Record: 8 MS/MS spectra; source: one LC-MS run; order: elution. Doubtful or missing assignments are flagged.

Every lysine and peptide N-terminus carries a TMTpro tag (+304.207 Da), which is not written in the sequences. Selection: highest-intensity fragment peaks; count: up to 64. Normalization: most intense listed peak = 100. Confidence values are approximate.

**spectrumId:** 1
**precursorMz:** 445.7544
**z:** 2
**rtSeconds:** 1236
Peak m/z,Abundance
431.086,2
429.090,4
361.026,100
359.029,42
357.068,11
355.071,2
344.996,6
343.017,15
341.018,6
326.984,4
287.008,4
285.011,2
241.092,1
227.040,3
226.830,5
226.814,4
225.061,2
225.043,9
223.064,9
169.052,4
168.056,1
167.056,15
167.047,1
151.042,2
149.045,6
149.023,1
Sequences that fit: no reliable match

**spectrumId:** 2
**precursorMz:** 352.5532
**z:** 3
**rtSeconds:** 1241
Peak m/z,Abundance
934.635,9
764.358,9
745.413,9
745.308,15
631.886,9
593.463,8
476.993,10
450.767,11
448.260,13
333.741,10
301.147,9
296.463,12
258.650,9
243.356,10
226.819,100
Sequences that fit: unidentified

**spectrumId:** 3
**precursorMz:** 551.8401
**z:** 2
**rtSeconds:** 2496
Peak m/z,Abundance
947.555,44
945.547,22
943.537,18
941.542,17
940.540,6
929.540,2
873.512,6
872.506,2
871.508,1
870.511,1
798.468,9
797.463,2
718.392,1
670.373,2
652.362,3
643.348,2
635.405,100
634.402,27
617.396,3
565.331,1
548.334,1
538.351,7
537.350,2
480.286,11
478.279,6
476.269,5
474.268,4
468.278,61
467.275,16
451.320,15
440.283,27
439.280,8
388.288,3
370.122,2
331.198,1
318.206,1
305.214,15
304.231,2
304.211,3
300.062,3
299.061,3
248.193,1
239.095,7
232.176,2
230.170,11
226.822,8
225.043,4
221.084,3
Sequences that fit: not identified

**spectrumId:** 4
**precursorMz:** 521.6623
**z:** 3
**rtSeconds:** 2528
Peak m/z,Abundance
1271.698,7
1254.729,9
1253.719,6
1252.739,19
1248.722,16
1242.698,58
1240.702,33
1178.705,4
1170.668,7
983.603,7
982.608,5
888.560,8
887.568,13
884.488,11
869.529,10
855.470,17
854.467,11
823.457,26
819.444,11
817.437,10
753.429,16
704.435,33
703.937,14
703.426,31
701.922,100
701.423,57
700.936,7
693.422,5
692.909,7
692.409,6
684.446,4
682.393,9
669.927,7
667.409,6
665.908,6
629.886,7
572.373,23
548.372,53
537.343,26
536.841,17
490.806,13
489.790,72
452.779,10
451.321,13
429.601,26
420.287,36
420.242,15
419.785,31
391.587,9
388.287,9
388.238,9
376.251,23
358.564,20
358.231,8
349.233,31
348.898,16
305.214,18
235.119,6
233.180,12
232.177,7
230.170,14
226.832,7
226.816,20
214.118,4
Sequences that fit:
1. DILQLQPK - 35%
Peak identities: [(305.21, "tag ion"), (420.24, "b1"), (451.32, "y1"), (548.37, "y2"), (572.37, "y7(2+)")]

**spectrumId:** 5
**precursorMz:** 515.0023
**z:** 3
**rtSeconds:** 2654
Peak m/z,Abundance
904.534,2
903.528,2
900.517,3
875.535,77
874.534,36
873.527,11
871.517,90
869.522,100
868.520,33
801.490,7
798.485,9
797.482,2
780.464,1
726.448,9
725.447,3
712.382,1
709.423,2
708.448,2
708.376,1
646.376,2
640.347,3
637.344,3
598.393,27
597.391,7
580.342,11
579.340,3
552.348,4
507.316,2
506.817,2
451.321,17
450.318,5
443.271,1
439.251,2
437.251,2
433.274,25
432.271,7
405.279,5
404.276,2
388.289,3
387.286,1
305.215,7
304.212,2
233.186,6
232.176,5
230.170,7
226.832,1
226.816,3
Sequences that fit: no peptide assigned

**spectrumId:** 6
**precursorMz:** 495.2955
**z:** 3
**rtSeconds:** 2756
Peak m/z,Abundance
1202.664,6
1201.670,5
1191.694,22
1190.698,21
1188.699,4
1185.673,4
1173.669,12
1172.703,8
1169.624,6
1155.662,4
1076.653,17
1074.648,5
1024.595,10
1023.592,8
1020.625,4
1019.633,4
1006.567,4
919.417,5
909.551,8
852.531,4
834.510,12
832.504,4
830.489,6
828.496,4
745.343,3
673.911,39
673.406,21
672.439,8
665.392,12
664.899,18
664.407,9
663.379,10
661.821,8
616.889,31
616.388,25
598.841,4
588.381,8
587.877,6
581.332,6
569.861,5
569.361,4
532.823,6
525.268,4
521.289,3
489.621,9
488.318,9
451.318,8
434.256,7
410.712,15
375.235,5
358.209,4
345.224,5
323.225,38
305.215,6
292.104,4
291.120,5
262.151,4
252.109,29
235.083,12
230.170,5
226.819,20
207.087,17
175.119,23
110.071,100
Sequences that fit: unassigned

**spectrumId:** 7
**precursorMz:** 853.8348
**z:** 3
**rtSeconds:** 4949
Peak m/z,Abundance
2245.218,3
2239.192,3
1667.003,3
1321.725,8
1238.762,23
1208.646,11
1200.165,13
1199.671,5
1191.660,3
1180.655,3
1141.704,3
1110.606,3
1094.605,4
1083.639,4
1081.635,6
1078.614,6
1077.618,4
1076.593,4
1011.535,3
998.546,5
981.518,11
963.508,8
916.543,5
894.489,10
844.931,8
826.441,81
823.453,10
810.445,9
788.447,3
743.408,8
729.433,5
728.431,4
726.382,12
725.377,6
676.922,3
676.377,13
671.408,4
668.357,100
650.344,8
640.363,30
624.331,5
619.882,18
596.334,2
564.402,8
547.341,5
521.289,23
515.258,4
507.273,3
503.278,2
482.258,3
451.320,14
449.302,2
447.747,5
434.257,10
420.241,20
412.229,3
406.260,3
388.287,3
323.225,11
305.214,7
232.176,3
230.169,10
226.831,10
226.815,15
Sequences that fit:
1. TDITKAWEQSNLLK - 55%
Peak identities: [(305.21, "tag ion"), (406.26, "b1"), (451.32, "y1"), (503.28, "b2-H2O"), (521.29, "b2"), (564.40, "y2"), (619.88, "b6(2+)"), (998.55, "b12(2+)"), (1077.62, "y13(2+)"), (1238.76, "b6"), (1321.73, "y8")]

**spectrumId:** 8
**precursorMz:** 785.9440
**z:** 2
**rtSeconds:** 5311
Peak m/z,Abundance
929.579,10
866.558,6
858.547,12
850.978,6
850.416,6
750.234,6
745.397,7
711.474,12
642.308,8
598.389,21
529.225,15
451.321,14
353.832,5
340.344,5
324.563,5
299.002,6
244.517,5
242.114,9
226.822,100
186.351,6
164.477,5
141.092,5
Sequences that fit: no confident match

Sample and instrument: Sample: Bdellovibrio bacteriovorus HD100. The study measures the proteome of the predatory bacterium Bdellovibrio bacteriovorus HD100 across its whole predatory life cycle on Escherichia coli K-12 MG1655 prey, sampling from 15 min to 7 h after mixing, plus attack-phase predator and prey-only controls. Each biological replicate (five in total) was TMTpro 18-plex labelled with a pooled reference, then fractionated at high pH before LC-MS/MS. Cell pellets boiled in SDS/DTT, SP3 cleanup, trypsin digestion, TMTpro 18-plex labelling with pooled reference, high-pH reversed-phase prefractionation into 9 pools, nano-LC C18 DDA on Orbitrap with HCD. Digestion was done with trypsin. Acquired on Orbitrap Fusion Lumos.